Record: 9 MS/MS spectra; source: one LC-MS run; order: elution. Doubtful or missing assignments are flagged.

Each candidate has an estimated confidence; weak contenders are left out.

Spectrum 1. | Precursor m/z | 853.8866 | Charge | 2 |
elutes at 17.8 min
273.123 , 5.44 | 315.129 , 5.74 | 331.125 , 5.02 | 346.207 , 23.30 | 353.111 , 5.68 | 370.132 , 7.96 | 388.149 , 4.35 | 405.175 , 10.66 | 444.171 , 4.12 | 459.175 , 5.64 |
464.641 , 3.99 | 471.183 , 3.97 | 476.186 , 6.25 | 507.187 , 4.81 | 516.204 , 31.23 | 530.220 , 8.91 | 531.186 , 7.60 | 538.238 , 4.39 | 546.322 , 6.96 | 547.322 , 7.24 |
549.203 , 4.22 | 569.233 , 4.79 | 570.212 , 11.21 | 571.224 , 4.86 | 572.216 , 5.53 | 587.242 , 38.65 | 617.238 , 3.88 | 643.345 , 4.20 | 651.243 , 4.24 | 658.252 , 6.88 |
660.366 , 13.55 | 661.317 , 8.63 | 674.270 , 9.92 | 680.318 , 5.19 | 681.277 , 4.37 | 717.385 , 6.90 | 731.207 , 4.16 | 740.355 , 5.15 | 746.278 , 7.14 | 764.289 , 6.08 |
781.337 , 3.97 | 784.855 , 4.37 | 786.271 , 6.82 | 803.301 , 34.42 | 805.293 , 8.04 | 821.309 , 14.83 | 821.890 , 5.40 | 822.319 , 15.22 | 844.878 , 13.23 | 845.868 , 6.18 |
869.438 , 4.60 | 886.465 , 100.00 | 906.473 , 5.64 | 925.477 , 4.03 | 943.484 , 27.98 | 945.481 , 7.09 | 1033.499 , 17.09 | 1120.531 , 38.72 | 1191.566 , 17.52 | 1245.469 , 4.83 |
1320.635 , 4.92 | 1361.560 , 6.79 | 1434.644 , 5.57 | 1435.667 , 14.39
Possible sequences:
* (+57.02)-NTDQASM(+15.99)PENTVAQK | moderate, 65%
Annotated peaks:
| m/z | ion |
|---|---|
| 273.123 | b2 |
| 315.129 | int DQA |
| 346.207 | y3 |
| 370.132 | b3-H2O |
| 388.149 | b3 |
| 516.204 | b4 |
| 546.322 | y5 |
| 569.233 | b5-H2O |
| 570.212 | b5-NH3 |
| 587.242 | b5 |
| 643.345 | y6-NH3 |
| 660.366 | y6 |
| 674.270 | b6 |
| 803.301 | b7-H2O |
| 821.309 | b7 |
| 821.890 | prec-CH4SO 2+ |
| 822.319 | b7 isotope |
| 844.878 | prec-H2O 2+ |
| 869.438 | y8-NH3 |
| 886.465 | y8 |
| 1033.499 | y9 |
| 1120.531 | y10 |
| 1191.566 | y11 |
| 1245.469 | b11-NH3 |
| 1361.560 | b12 |
| 1434.644 | y13 |

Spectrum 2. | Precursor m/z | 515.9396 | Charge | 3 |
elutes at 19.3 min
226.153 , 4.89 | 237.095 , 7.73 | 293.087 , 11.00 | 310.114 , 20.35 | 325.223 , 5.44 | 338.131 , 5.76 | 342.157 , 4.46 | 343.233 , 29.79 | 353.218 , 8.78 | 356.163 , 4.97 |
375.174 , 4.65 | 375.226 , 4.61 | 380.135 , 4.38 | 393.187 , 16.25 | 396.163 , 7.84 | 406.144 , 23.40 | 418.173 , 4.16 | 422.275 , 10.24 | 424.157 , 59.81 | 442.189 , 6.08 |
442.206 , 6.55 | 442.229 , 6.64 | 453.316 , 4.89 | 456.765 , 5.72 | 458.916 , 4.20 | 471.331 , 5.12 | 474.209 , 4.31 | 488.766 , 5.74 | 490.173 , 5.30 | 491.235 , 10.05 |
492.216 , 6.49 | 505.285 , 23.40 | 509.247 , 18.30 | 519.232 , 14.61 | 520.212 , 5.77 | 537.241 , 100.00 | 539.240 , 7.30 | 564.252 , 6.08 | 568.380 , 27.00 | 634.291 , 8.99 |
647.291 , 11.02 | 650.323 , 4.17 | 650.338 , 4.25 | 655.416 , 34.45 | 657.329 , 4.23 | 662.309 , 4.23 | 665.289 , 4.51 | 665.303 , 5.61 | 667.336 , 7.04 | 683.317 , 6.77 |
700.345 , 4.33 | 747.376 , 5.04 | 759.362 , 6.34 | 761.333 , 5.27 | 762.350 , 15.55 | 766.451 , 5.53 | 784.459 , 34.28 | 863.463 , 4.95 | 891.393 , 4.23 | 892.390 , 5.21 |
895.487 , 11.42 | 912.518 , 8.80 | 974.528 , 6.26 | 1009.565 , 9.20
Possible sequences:
* (+57.02)-DHNIPQESPKPVK | weak, 40%
* DH(+57.02)NIPQESPKPVK | very weak, 30%
* D(+57.02)HNIPQESPKPVK | very weak, 5%
Annotated peaks (top candidate):
| m/z | ion |
|---|---|
| 226.153 | int PK |
| 310.114 | b2 |
| 325.223 | y3-H2O |
| 343.233 | y3 |
| 396.163 | a3 |
| 406.144 | b3-H2O |
| 422.275 | int PKPV |
| 424.157 | b3 |
| 442.189 | int PQES |
| 442.229 | int ESPK |
| 453.316 | y4-H2O |
| 456.765 | y8 2+ |
| 471.331 | y4 |
| 505.285 | y9 2+ |
| 509.247 | a4 |
| 519.232 | b4-H2O |
| 520.212 | b4-NH3 |
| 537.241 | b4 |
| 568.380 | y5 |
| 634.291 | b5 |
| 655.416 | y6 |
| 667.336 | int PQESPK |
| 700.345 | b12 2+ |
| 762.350 | b6 |
| 766.451 | y7-H2O |
| 784.459 | y7 |
| 891.393 | b7 |
| 895.487 | y8-NH3 |
| 912.518 | y8 |
| 1009.565 | y9 |

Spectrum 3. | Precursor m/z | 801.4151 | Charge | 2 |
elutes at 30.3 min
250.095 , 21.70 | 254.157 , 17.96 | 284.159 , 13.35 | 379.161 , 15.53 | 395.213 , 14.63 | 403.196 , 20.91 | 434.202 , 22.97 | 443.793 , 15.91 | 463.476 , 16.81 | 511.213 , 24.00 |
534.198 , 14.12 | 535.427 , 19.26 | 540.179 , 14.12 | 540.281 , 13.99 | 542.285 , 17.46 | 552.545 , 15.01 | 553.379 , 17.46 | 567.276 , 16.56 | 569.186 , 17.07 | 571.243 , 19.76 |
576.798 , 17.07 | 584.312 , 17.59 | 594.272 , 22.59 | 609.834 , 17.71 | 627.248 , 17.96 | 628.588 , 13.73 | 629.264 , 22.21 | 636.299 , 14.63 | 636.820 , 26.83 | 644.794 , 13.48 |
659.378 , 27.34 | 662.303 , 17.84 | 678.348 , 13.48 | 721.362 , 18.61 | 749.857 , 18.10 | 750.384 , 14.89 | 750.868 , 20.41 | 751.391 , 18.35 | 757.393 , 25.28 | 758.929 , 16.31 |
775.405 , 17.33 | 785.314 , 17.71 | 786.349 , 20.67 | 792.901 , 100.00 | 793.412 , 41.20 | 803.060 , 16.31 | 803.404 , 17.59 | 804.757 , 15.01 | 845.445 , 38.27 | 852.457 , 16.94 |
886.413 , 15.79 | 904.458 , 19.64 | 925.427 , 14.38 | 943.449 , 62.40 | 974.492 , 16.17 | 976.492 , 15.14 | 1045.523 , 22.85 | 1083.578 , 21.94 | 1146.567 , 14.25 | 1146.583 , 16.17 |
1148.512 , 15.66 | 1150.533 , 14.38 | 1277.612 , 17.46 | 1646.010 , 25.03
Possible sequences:
* (+57.02)-LRETAEADVASLNR | very weak, 30%
Annotated peaks:
| m/z | ion |
|---|---|
| 540.281 | b4-NH3 |
| 659.378 | y6 |
| 757.393 | b6 |
| 792.901 | prec-NH3 2+ |
| 845.445 | y8 |
| 925.427 | b8-H2O |
| 943.449 | b8 |
| 974.492 | y9 |
| 1045.523 | y10 |
| 1146.583 | y11 |

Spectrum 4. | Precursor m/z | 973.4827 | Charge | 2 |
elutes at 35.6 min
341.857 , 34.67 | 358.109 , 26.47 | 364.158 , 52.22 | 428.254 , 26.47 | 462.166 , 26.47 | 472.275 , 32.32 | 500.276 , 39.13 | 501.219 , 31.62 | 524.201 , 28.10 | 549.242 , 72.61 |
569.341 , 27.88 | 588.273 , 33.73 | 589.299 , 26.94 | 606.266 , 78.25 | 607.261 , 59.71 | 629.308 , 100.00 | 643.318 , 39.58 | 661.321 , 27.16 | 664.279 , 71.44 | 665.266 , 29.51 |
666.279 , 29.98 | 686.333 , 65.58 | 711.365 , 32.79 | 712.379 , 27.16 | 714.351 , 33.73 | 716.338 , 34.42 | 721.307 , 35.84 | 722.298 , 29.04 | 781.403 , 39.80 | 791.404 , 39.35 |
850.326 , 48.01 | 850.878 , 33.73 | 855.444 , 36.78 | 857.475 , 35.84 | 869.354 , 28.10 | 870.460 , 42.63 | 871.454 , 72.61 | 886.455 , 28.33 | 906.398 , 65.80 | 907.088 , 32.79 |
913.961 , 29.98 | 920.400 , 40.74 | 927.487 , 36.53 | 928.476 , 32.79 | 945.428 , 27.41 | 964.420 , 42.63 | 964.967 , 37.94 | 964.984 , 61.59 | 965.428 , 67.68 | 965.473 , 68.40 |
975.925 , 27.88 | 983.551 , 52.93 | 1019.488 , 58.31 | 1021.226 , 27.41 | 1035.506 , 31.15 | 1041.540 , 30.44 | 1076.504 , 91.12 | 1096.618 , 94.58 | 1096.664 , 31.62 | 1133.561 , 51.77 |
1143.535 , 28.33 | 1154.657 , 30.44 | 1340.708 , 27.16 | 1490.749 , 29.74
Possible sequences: not identified

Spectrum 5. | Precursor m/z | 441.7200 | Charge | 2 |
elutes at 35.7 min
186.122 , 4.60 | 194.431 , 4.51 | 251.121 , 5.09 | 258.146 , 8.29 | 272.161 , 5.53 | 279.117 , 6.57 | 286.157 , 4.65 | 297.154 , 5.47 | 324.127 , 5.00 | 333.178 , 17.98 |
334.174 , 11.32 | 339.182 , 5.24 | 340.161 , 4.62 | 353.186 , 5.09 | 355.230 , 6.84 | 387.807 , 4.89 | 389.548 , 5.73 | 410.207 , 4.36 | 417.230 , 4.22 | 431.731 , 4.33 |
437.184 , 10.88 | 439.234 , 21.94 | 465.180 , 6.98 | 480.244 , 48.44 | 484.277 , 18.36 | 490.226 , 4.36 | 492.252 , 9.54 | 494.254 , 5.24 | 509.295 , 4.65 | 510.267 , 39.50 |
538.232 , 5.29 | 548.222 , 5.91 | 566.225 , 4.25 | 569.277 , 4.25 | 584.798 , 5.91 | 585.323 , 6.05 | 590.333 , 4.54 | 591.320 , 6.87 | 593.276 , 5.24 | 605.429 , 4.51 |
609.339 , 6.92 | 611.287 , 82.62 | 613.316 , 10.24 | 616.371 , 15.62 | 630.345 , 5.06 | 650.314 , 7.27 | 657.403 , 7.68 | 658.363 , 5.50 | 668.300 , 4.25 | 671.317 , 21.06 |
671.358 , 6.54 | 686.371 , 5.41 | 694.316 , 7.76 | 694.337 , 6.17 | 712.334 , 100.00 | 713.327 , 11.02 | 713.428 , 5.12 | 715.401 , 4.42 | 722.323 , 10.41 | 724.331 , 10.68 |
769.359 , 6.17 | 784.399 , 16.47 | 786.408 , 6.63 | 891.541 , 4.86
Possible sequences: no reliable match

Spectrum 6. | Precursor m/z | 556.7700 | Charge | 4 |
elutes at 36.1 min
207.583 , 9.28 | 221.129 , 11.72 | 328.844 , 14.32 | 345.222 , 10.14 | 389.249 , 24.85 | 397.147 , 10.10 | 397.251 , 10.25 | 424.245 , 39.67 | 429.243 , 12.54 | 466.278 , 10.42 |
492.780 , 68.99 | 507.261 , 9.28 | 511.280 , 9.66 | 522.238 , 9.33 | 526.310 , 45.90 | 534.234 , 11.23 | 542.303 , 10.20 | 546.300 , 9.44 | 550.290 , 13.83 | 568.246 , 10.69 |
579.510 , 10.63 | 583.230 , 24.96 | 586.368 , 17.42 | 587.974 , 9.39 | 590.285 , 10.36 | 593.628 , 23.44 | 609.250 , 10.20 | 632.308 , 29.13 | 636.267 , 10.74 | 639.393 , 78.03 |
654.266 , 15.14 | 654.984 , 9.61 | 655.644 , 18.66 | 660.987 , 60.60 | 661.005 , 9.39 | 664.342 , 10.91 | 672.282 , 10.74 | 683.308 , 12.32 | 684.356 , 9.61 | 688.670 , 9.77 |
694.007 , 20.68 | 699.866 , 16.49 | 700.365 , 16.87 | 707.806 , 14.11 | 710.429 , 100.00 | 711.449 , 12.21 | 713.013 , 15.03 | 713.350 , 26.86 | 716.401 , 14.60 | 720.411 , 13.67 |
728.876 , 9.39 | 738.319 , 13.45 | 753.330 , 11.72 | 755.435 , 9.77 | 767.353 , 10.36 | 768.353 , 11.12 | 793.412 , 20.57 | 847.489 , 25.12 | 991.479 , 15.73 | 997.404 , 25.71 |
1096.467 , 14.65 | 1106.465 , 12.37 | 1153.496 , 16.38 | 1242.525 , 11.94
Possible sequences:
* (+57.02)-SGVSDHWALDDHHALHLTR | very weak, 35%
* SGVSDH(+57.02)WALDDHHALHLTR | very weak, 30%
* SGVSD(+57.02)HWALDDHHALHLTR | very weak, 5%
Annotated peaks (top candidate):
| m/z | ion |
|---|---|
| 389.249 | y3 |
| 424.245 | y7 2+ |
| 492.780 | y8 2+ |
| 526.310 | y4 |
| 550.290 | y9 2+ |
| 639.393 | y5 |
| 664.342 | y11 2+ |
| 694.007 | y18 3+ |
| 699.866 | y12 2+ |
| 700.365 | y12 2+ isotope |
| 710.429 | y6 |
| 847.489 | y7 |

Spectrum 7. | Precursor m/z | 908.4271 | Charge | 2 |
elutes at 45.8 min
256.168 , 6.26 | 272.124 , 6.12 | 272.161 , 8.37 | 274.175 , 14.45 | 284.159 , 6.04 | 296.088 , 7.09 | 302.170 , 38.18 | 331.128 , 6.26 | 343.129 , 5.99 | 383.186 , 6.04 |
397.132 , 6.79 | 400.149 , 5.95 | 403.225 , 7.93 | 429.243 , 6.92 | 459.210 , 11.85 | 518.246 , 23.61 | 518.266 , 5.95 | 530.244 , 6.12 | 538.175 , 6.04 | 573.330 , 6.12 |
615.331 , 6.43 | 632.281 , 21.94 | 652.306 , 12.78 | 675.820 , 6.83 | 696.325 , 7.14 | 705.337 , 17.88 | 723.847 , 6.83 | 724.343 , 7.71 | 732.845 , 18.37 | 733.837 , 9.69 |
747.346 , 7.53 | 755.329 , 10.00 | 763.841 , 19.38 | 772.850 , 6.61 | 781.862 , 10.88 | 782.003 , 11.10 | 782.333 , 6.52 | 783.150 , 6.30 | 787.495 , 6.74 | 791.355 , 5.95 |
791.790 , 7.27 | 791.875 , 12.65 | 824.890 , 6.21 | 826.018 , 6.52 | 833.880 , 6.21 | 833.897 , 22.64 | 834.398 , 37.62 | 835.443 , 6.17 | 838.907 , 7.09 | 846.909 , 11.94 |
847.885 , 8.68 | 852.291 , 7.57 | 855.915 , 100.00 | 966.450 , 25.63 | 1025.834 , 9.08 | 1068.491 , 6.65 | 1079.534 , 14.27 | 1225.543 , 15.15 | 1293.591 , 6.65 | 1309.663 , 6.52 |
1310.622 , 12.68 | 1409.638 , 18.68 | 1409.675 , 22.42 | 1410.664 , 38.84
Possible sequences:
* AISEELDHALND(+57.02)MTSI | very weak, 20%
* AISEELDHALNDM(+57.02)TSI | very weak, 20%
Annotated peaks (top candidate):
| m/z | ion |
|---|---|
| 272.161 | b3 |
| 302.170 | y3-H2O |
| 530.244 | b5 |
| 763.841 | y13-H2O 2+ |
| 772.850 | y13 2+ |
| 966.450 | b9 |
| 1079.534 | b10 |

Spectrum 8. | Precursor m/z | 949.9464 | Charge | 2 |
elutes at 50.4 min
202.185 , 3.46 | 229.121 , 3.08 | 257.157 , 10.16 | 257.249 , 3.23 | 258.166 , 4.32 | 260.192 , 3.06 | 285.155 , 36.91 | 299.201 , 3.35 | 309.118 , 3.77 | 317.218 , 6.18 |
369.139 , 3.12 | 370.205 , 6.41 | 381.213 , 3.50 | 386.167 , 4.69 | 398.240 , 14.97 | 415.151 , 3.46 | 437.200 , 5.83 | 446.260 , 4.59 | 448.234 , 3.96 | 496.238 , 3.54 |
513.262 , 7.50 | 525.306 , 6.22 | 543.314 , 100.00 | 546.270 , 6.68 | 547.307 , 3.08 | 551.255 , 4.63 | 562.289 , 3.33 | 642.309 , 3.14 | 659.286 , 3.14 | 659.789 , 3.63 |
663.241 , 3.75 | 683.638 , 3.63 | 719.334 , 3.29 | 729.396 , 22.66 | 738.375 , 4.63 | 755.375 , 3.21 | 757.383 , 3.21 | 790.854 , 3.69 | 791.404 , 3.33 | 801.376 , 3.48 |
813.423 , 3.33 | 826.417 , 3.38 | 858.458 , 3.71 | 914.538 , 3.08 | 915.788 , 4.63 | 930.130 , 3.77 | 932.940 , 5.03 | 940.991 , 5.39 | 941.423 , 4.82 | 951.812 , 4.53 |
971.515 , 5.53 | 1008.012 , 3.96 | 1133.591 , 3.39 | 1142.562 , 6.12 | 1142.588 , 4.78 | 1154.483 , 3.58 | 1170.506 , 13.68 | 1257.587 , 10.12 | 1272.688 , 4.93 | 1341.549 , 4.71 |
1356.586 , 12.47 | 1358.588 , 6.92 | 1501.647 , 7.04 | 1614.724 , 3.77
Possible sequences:
* (+57.02)-NLIDEDGNNQWPEGLK | moderate, 70%
Annotated peaks:
| m/z | ion |
|---|---|
| 257.157 | a2 |
| 260.192 | y2 |
| 285.155 | b2 |
| 317.218 | y3 |
| 381.213 | b3-NH3 |
| 398.240 | b3 |
| 446.260 | y4 |
| 496.238 | b4-NH3 |
| 513.262 | b4 |
| 525.306 | y5-H2O |
| 543.314 | y5 |
| 642.309 | b5 |
| 729.396 | y6 |
| 941.423 | prec-NH3 2+ |
| 1142.562 | y10 |
| 1170.506 | b10 |
| 1257.587 | y11 |
| 1356.586 | b11 |
| 1501.647 | y13 |
| 1614.724 | y14 |

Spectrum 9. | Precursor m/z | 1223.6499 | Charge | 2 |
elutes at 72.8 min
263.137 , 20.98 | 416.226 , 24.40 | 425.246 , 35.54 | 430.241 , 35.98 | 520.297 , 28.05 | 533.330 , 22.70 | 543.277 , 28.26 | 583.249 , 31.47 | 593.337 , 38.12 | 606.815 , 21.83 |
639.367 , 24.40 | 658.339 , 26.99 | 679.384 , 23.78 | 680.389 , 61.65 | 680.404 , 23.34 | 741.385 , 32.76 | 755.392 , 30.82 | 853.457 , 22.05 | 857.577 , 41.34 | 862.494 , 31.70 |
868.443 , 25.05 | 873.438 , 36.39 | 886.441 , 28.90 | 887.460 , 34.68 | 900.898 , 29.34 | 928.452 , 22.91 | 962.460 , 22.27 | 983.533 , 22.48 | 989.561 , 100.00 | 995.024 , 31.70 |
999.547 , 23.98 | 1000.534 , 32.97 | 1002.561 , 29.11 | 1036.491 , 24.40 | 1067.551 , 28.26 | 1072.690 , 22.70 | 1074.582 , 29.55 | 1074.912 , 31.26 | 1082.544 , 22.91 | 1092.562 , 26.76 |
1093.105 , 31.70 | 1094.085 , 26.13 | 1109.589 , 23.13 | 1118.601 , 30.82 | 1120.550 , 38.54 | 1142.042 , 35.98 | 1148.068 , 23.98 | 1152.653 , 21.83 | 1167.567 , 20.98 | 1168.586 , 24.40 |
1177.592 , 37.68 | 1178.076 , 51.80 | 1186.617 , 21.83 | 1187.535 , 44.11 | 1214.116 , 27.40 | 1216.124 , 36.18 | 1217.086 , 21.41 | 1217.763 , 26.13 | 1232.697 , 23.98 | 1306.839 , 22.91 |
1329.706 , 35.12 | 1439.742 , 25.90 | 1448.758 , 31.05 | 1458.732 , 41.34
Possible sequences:
* EVLNSITELSEIEPNVFLRPF | moderate, 75%
Annotated peaks:
| m/z | ion |
|---|---|
| 263.137 | y2 |
| 543.277 | b5 |
| 679.384 | y5 |
| 868.443 | b8-H2O |
| 886.441 | b8 |
| 887.460 | y15-NH3 2+ |
| 989.561 | y8 |
| 999.547 | b9 |
| 1092.562 | b19 2+ |
| 1109.589 | y19 2+ |
| 1118.601 | y9 |
| 1439.742 | b13-H2O |

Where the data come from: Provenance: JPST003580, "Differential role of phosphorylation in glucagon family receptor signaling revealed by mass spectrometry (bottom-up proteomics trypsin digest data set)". Sample from Homo sapiens. Sample conditions: strain: FreeStyle 293-F; material: cells; treatment: vehicle (DMSO); time: 10 min. Digestion was done with trypsin.